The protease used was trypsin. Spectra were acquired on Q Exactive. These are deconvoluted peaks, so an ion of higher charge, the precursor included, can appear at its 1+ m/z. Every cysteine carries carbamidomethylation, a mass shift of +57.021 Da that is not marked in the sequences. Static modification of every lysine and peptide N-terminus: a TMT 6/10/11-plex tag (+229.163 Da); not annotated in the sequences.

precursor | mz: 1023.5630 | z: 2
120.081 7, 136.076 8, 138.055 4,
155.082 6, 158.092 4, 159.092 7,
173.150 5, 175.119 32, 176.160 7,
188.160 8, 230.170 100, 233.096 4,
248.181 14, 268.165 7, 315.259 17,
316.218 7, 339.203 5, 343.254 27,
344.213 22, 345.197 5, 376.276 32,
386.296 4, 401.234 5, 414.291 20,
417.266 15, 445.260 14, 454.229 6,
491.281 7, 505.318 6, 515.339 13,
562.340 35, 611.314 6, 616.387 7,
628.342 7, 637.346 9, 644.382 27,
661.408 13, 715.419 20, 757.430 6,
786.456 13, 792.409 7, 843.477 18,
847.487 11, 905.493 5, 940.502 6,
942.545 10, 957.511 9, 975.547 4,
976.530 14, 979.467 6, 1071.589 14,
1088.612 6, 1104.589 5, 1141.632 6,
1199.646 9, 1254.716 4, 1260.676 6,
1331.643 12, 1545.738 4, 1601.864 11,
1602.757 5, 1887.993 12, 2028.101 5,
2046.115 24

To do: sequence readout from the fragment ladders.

The precursor sits at m/z 1023.5630 with charge 2+, so the neutral mass is 2045.111 Da.

y ladder from the C-terminus, baseline water + proton = 19.018:
y1 376.276: +357.258 = K(+229.16)
y2 505.318: +129.042 = E
y3 562.340: +57.022 = G
y4 661.408: +99.068 = V
y5 847.487: +186.079 = W
y6 975.547: +128.060 = Q
y7 1104.589: +129.042 = E
y 1260.676: +156.087 = possibly R, or G + V (order not shown)
From the final y ion to the full peptide (MH+): 785.44 = an open gap

Take a proton (1.007) as the start and read the b series from the N-terminus:
b1 343.254: +342.247 = L/I with the terminal +229.16
b2 414.291: +71.037 = A
b3 515.339: +101.048 = T
b4 644.382: +129.043 = E
b5 715.419: +71.037 = A
b6 786.456: +71.037 = A
b7 843.477: +57.021 = G
b8 942.545: +99.068 = V
b9 1071.589: +129.044 = E
b10 1199.646: +128.057 = Q

The match is LATEAAGVEQWVGEK (calculated mass 2045.120 Da). Caveat: nothing in these steps tells L from I.

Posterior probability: 0.99
Assigned peaks: y1 at 376.276; y2 at 505.318; y3 at 562.340; y4 at 661.408; y5 at 847.487; y6 at 975.547; y7 at 1104.589; y9 at 1260.676; b1 at 343.254; b2 at 414.291; b3 at 515.339; b4 at 644.382; b5 at 715.419; b6 at 786.456; b7 at 843.477; b8 at 942.545; b9 at 1071.589; b10 at 1199.646; a1 at 315.259; a2 at 386.296; a4 at 616.387; p at 2046.115; immonium W at 159.092; intact tag at 230.170